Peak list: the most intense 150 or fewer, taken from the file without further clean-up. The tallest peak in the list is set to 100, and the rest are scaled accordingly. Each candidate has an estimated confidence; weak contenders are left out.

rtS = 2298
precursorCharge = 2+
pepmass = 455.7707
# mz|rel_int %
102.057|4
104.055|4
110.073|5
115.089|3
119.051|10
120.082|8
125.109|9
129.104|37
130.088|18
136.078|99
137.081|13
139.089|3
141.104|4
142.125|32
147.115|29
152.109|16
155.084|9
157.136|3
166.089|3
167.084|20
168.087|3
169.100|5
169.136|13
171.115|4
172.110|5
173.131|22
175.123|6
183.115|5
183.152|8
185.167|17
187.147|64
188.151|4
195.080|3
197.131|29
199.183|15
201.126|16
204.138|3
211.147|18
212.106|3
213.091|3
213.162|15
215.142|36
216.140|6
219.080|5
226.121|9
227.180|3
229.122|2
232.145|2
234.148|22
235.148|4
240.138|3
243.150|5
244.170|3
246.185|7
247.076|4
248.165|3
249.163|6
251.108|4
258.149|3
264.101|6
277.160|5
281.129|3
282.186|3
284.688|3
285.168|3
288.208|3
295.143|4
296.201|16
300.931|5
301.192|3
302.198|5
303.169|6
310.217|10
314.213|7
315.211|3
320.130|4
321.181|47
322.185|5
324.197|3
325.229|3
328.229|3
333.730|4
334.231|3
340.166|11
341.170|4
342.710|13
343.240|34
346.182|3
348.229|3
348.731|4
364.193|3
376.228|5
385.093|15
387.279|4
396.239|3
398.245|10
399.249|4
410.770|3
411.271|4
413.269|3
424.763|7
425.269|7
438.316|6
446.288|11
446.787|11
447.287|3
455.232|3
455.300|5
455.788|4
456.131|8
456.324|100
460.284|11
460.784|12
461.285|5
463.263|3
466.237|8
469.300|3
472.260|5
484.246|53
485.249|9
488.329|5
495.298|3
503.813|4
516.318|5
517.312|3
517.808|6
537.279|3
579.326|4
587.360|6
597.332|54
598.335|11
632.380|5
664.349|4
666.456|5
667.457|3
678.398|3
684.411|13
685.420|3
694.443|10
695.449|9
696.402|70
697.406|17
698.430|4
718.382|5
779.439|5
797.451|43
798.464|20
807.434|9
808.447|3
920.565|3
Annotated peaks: 136.08 -> immonium Y | 696.40 -> y6 | 187.15 -> a2 | 597.33 -> y5 | 484.25 -> y4 | 321.18 -> y3 | 797.45 -> y7 | 129.10 -> y1-H2O | 215.14 -> b2 | 147.12 -> y1 | 197.13 -> b2-H2O | 173.13 -> int. TV-CO | 234.15 -> y2 | 130.09 -> y1-NH3 | 185.17 -> int. VL-CO | 697.41 -> y6 isotope | 296.20 -> b3-H2O | 201.13 -> int. TV | 213.16 -> int. VL | 137.08 -> immonium Y isotope | 598.34 -> y5 isotope | 485.25 -> y4 isotope | 466.24 -> y4-H2O | 314.21 -> b3 | 216.14 -> y2-H2O | 303.17 -> y3-H2O | 249.16 -> int. LY-CO | 322.19 -> y3 isotope | 277.16 -> int. LY | 376.23 -> int. VLY | 183.12 -> int. TV-H2O | 779.44 -> y7-H2O | 188.15 -> a2 isotope | 251.11 -> int. YS | 579.33 -> y5-H2O | 346.18 -> int. LYS-H2O | 463.26 -> int. VLYS | 364.19 -> int. LYS
Top hit: LTVLYSSK (prob. 99%)
Molecular formula: C42H71N9O13
Monoisotopic mass: 909.5171 Da
Bonds covered: 7 of 7
Specificity: one end was not made by the enzyme
Residues the ladder does not order: none

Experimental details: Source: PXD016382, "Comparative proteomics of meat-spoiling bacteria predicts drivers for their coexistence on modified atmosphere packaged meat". Sample conditions: material: bacterial cells; medium: meat simulation medium; time: exponential growth phase. Protease for the digest: trypsin. Fragmentation by HCD; spectra measured on Q Exactive HF-X.